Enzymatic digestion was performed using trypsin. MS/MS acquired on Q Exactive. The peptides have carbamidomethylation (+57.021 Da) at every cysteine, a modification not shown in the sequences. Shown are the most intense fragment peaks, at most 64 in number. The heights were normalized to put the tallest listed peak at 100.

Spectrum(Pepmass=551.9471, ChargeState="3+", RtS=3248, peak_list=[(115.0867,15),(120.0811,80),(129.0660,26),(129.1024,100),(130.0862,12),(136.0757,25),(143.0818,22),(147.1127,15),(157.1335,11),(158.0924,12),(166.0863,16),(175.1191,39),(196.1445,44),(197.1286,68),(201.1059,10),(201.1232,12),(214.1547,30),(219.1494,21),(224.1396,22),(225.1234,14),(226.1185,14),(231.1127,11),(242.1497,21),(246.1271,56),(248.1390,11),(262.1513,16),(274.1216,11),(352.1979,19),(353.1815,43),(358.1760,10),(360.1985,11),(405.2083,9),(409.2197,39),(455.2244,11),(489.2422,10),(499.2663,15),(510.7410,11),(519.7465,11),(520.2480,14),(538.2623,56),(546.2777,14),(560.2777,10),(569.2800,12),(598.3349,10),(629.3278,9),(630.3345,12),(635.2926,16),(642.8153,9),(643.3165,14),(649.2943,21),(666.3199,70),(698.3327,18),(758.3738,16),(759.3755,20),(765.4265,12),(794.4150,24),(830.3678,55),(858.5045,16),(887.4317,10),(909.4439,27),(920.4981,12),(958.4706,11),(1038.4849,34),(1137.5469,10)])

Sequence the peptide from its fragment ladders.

The neutral mass of the precursor (m/z 551.9471, 3+) is 1652.819 Da.

y ions in order from the C-terminus, measured from water plus a proton (19.018):
y1 175.1191: +156.1013 = R
y2 262.1513: +87.0322 = S
y3 409.2197: +147.0684 = F
y4 538.2623: +129.0426 = E
y5 666.3199: +128.0576 = Q
y6 794.4150: +128.0951 = K
y7 909.4439: +115.0289 = D
y8 1038.4849: +129.0410 = E
y9 1137.5469: +99.0620 = V
From the last y ion up to MH+: 516.28 = an unresolved gap

Together the steps give [516.28]VEDKQEFSR, with each open stretch written as its mass.

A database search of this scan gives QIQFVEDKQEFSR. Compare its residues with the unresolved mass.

516.28 Da is QIQF, whose residues add up to 516.270.
Calculated mass 1652.816 Da; observed 1652.819 Da.

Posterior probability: 0.99
Peak labels: 120.08 immonium F; 666.32 y5; 538.26 y4; 353.18 b3-NH3; 409.22 y3; 175.12 y1; 1038.48 y8; 214.15 a2; 909.44 y7; 794.42 y6; 224.14 b2-H2O; 242.15 b2; 649.29 y5-NH3; 352.20 b3-H2O; 698.33 y11-NH3(2+); 262.15 y2; 499.27 b4-H2O; 225.12 b2-NH3; 520.25 y4-H2O; 643.32 y10(2+) M+1; 158.09 y1-NH3; 569.28 y9(2+); 519.75 y8(2+); 455.22 y7(2+); 510.74 y8-H2O(2+); 598.33 b5-H2O; 560.28 y9-H2O(2+); 1137.55 y9; 642.82 y10(2+)